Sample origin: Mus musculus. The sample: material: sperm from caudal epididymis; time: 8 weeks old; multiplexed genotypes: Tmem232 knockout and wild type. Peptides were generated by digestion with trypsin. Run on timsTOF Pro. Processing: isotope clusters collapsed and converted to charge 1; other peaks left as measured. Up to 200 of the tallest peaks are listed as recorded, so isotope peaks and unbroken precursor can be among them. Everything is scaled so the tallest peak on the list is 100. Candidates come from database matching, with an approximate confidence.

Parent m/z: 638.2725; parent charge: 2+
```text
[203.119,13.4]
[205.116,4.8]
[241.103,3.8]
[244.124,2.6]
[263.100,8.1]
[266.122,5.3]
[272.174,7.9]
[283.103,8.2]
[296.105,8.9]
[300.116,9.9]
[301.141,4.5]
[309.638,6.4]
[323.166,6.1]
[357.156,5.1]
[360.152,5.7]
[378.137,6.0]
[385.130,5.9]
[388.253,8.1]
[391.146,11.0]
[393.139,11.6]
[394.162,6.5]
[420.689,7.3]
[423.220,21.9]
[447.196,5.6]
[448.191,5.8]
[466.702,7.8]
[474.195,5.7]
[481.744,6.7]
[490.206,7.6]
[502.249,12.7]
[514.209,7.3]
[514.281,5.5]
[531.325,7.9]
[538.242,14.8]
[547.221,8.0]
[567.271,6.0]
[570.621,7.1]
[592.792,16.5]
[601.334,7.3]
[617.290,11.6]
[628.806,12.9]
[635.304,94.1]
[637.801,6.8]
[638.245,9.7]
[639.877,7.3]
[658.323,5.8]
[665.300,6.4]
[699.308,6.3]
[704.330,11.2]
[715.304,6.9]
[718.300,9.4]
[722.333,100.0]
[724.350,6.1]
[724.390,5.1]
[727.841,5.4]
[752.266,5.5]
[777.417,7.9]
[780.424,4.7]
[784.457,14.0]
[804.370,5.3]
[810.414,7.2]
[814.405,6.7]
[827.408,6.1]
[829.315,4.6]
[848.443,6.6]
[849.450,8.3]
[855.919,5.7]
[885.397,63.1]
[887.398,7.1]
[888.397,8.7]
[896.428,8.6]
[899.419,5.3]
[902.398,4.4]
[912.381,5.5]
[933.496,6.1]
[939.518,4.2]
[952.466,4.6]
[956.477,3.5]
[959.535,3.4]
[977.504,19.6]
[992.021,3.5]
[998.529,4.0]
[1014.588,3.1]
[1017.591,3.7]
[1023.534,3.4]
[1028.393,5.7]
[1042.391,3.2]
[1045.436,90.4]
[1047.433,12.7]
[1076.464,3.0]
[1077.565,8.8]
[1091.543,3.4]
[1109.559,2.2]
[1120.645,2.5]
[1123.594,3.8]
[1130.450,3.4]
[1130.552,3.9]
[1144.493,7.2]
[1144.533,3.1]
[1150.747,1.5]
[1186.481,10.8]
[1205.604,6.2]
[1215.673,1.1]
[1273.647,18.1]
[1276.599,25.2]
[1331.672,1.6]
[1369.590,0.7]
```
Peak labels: 423.220: y3 +FEK, 538.242: y4 +D, 635.304: y5 +P, 722.333: y6 +S, 885.397: y7 +Y, 1045.436: y8 +C[+57.0215], 1144.493: y9 +V, 391.146: b3 +MVC[+57.0215], 617.290: y5-H2O, 309.638: y5-NH3++, 704.330: y6-H2O, 1028.393: y8-NH3, 514.209: y8-H2O++, 203.119: a2, 263.100: int DF, 300.116: int SPD, 360.152: int PDF
Shortlist:
* MVC[+57.0215]YSPDFEK (high, 99%)
Elemental formula: C56H82N12O18S2; Monoisotopic mass: 1274.5311 Da; Matched intensity: 45%; Backbone bonds with an ion: 7 of 9; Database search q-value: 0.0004; Protein: Glutathione S-transferase Mu 2 (Gstm2, P15626); Position in protein: 113-122; Neutral mass: 1274.530 Da; Peptide ends: one end was not made by the enzyme; Order not shown by the fragments: F8-K10